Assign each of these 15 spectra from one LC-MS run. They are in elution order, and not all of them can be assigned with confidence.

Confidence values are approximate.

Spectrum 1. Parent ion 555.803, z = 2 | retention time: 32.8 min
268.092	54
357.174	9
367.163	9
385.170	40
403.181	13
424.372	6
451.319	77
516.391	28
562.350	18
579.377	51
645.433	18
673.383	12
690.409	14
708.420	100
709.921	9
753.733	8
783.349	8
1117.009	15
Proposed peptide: (+42.01)-SSSVEQK(+304.21)
Match confidence: 98%
Peak identities: 451.319 = y1 | 579.377 = y2 | 708.420 = y3 | 403.181 = b4 | 562.350 = y2-NH3 | 690.409 = y3-H2O | 385.170 = b4-H2O

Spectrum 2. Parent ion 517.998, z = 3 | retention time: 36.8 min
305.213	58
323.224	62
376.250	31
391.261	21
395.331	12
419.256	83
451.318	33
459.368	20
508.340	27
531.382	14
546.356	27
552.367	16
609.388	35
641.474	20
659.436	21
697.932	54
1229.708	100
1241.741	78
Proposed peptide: (+304.21)-AIGLQRTGK(+304.21)
Match confidence: 95%
Peak identities: 451.318 = y1 | 508.340 = y2 | 609.388 = y3 | 376.250 = b1 | 546.356 = b3 | 659.436 = b4 | 305.213 = intact tag

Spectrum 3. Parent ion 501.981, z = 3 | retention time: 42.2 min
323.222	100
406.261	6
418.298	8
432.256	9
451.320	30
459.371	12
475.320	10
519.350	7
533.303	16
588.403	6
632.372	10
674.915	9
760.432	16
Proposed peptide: (+304.21)-LGLRQVTGVTR
Match confidence: 99%
Peak identities: 432.256 = y4 | 533.303 = y5 | 632.372 = y6 | 760.432 = y7 | 418.298 = b1 | 475.320 = b2 | 588.403 = b3

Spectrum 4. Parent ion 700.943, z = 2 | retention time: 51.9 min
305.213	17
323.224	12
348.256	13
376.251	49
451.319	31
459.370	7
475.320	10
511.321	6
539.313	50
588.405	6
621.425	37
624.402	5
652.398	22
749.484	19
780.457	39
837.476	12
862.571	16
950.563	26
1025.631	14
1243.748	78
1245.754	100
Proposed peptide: (+304.21)-AYIQGLK(+304.21)
Match confidence: 99%
Peak identities: 451.319 = y1 | 621.425 = y3 | 749.484 = y4 | 862.571 = y5 | 1025.631 = y6 | 376.251 = b1 | 539.313 = b2 | 652.398 = b3 | 780.457 = b4 | 837.476 = b5 | 950.563 = b6 | 348.256 = a1 | 511.321 = a2 | 624.402 = a3 | 305.213 = intact tag

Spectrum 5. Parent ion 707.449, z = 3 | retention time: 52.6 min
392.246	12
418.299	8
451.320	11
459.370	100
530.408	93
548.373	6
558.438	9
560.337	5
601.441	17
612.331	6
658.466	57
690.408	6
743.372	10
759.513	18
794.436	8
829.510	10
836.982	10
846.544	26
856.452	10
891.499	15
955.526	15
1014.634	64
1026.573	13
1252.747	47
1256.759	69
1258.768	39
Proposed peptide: not identified

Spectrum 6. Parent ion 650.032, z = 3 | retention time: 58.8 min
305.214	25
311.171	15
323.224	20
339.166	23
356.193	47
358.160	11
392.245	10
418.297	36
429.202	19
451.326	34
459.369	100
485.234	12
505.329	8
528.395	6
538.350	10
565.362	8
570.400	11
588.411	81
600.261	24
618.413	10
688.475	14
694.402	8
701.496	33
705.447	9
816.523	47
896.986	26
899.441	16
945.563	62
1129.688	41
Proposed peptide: (+304.21)-SIISMFDRENK(+304.21)
Match confidence: 90%
Peak identities: 565.362 = y2 | 694.402 = y3 | 392.245 = b1 | 505.329 = b2 | 618.413 = b3 | 705.447 = b4 | 305.214 = intact tag

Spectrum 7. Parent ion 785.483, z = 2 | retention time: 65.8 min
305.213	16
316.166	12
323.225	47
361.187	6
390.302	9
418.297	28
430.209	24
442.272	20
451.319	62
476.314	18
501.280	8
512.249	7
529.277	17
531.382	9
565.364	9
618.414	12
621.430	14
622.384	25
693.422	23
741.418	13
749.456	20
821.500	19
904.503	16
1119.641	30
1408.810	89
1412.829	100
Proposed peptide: (+304.21)-ILSMAEGIK(+304.21)
Match confidence: 99%
Peak identities: 451.319 = y1 | 621.430 = y3 | 821.500 = y5 | 418.297 = b1 | 531.382 = b2 | 618.414 = b3 | 749.456 = b4 | 1119.641 = b8 | 390.302 = a1 | 305.213 = intact tag

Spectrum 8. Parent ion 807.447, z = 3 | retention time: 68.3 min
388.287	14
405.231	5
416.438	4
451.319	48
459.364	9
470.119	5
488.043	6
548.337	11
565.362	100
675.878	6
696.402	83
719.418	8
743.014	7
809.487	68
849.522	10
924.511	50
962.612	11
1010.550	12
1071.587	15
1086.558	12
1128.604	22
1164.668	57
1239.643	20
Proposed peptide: (+304.21)-RFGALLSDQGFDLMNK(+304.21)
Match confidence: 99%
Peak identities: 451.319 = y1 | 565.362 = y2 | 696.402 = y3 | 809.487 = y4 | 924.511 = y5 | 1071.587 = y6 | 1128.604 = y7 | 849.522 = b5 | 962.612 = b6 | 1164.668 = b8 | 548.337 = y2-NH3 | 1239.643 = y8-NH3 | 719.418 = b4-NH3

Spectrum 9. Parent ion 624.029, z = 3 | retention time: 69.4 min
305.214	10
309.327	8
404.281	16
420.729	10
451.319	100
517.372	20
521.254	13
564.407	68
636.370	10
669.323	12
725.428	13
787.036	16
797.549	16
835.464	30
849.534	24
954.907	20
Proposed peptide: (+304.21)-VITC(+57.02)GWDGLIK(+304.21)
Match confidence: 99%
Peak identities: 451.319 = y1 | 564.407 = y2 | 849.534 = y5 | 404.281 = b1 | 517.372 = b2 | 835.464 = b5 | 305.214 = intact tag

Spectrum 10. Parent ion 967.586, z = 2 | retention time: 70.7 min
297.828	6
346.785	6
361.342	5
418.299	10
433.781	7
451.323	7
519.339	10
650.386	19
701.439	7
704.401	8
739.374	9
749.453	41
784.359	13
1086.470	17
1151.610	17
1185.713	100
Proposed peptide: (+304.21)-LTMVPPNIAELK(+304.21)
Match confidence: 90%
Peak identities: 451.323 = y1 | 1185.713 = y8 | 418.299 = b1 | 519.339 = b2 | 650.386 = b3 | 749.453 = b4

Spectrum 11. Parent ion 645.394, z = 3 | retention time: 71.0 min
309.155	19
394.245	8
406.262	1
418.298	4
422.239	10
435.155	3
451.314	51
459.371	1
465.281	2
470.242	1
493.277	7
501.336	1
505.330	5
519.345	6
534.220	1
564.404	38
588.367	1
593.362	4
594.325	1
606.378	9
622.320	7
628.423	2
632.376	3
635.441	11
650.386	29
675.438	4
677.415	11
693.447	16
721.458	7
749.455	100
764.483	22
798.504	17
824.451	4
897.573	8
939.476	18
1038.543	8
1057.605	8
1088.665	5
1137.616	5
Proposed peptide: (+304.21)-LTMVPPNIAELK(+304.21)
Match confidence: 99%
Peak identities: 564.404 = y2 | 693.447 = y3 | 764.483 = y4 | 1088.665 = y7 | 593.362 = y8 2+ | 418.298 = b1 | 519.345 = b2 | 650.386 = b3 | 749.455 = b4 | 1057.605 = b7 | 675.438 = y3-H2O | 501.336 = b2-H2O | 632.376 = b3-H2O | 721.458 = a4 | 309.155 = int(PPN) | 422.239 = int(PPNI) | 493.277 = int(PPNIA) | 622.320 = int(PPNIAE)

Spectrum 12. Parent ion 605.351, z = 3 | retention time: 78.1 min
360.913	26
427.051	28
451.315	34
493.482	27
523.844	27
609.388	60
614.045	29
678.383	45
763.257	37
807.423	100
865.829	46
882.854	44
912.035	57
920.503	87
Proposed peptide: (+304.21)-ELMELVWGTK(+304.21)
Match confidence: 99%
Peak identities: 451.315 = y1 | 609.388 = y3 | 678.383 = b3 | 807.423 = b4 | 920.503 = b5

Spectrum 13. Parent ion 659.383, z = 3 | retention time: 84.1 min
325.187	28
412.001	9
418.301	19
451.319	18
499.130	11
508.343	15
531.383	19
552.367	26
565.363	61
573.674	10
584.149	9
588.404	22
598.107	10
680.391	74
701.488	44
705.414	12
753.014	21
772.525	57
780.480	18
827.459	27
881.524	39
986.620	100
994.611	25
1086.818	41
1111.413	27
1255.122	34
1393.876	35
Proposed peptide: (+304.21)-LIGLAVDYFDGGK(+304.21)
Match confidence: 99%
Peak identities: 451.319 = y1 | 508.343 = y2 | 565.363 = y3 | 680.391 = y4 | 827.459 = y5 | 418.301 = b1 | 531.383 = b2 | 588.404 = b3 | 701.488 = b4 | 772.525 = b5 | 986.620 = b7

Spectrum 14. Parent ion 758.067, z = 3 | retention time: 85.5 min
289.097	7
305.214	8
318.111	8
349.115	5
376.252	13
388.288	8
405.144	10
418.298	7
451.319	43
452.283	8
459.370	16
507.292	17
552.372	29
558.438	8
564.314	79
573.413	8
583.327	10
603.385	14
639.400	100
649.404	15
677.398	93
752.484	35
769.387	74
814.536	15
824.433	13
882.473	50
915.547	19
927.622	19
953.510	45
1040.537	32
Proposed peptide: (+304.21)-FMADIASGMEYLSTK(+304.21)
Match confidence: 99%
Peak identities: 451.319 = y1 | 552.372 = y2 | 639.400 = y3 | 752.484 = y4 | 915.547 = y5 | 452.283 = b1 | 583.327 = b2 | 769.387 = b4 | 882.473 = b5 | 953.510 = b6 | 1040.537 = b7 | 318.111 = int(MAD) | 405.144 = int(SGME) | 305.214 = intact tag

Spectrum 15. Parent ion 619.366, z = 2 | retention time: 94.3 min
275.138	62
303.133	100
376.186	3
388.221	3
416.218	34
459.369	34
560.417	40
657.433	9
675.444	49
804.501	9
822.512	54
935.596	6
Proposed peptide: not identified

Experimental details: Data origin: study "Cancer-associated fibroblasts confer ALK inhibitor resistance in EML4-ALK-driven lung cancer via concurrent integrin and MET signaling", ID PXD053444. Sample from Homo sapiens. Experimental condition: run type: fraction series; extract: whole proteome (no phospho-enrichment); tmt channels: vehicle (DMSO) or ALK inhibitor (AL1), monoculture or coculture with fibroblasts, 4 replicates each; fraction: 24. Protease for the digest: trypsin. Mass spectrometer used: Q Exactive.